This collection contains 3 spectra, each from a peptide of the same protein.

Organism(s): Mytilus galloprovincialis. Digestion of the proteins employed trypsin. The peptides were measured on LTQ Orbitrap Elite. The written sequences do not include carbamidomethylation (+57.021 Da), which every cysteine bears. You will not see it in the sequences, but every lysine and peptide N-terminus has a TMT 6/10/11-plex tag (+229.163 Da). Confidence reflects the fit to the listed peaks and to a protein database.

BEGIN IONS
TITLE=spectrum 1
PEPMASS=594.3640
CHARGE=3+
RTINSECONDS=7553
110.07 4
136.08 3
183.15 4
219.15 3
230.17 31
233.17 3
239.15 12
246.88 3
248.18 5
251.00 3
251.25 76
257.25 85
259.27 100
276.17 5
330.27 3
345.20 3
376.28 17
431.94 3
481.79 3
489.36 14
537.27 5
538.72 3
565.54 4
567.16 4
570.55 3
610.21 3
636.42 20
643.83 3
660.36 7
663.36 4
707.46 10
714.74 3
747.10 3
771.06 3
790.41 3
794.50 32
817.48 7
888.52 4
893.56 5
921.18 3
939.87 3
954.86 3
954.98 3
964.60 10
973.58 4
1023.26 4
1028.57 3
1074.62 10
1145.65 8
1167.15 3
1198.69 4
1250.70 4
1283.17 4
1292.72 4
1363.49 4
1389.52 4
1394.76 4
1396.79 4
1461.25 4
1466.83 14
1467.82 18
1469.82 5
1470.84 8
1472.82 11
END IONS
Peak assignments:
230.17  whole tag
345.20  b1+
376.28  y1+
489.36  y2+
636.42  y3+
707.46  y4+
794.50  y5+
817.48  b3+
888.52  b4+
893.56  y6+
964.60  y7+
1074.62  b6+
1145.65  b7+
1292.72  b8+
Best match: DKDAVSAFLK
How sure: 0.99

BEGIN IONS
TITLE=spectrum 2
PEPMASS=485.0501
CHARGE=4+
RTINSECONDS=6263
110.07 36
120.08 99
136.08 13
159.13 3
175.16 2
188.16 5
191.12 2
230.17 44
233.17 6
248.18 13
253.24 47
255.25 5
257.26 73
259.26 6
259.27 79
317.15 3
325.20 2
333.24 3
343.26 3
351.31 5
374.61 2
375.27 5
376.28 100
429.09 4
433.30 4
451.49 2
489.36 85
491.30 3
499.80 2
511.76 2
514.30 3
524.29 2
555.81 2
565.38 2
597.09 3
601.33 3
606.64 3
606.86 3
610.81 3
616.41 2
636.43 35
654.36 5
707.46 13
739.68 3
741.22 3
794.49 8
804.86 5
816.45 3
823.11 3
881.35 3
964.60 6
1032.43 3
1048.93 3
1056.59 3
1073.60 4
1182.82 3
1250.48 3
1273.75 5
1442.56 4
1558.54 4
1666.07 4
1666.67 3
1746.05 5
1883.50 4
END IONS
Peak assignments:
120.08  Imm-F
230.17  whole tag
325.20  b4+++
376.28  y1+
489.36  y2+
514.30  b5-NH3++
606.86  b7-H2O++
636.43  y3+
707.46  y4+
794.49  y5+
964.60  y7+
Best match: RDKDAVSAFLK
How sure: 0.99

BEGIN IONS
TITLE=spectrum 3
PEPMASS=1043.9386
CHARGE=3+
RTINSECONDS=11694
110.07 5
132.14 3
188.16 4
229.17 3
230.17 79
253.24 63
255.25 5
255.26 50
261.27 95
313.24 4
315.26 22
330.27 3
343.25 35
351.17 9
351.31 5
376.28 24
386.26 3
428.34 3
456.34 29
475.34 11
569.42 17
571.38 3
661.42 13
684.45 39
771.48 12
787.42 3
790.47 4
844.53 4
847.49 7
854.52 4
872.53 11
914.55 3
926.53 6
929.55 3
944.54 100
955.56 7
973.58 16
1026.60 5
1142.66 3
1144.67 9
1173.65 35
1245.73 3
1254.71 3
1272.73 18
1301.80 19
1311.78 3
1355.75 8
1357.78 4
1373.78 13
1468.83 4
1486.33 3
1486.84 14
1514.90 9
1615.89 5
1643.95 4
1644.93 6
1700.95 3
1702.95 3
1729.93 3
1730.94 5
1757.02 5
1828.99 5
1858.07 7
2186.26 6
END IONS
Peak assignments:
230.17  whole tag
315.26  a1+
343.25  b1+
376.28  y1+
428.34  a2+
456.34  b2+
475.34  y2+
569.42  b3+
571.38  int. NVK
661.42  y3+
684.45  b4+
771.48  b5+
790.47  y4+
844.53  a6+
847.49  y5+
854.52  b6-H2O+
872.53  b6+
926.53  y6-H2O+
929.55  y12++
944.54  y6+
955.56  b7-H2O+
973.58  b7+
1026.60  b8-H2O+
1173.65  b9+
1254.71  b10-H2O+
1272.73  b10+
1301.80  y7+
1355.75  b11-H2O+
1373.78  b11+
1468.83  b12-H2O+
1486.84  b12+
1514.90  y9+
1615.89  b13+
1643.95  y10+
1729.93  b14+
1730.94  b14+ 13C
1757.02  y11+
1828.99  b15+
1858.07  y12+
2186.26  b16+
Best match: ILLDSTTAEVTLENVKPGEWVK
How sure: 0.99

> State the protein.
Aminopeptidase (MGAL_10B019629, A0A8B6D196).

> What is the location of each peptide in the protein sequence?
ILLDSTTAEVTLENVKPGEWVK (586-607), RDKDAVSAFLK (925-935), DKDAVSAFLK (926-935).

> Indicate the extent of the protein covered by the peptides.
The peptides include 33 of the 939 residues of the protein (4%).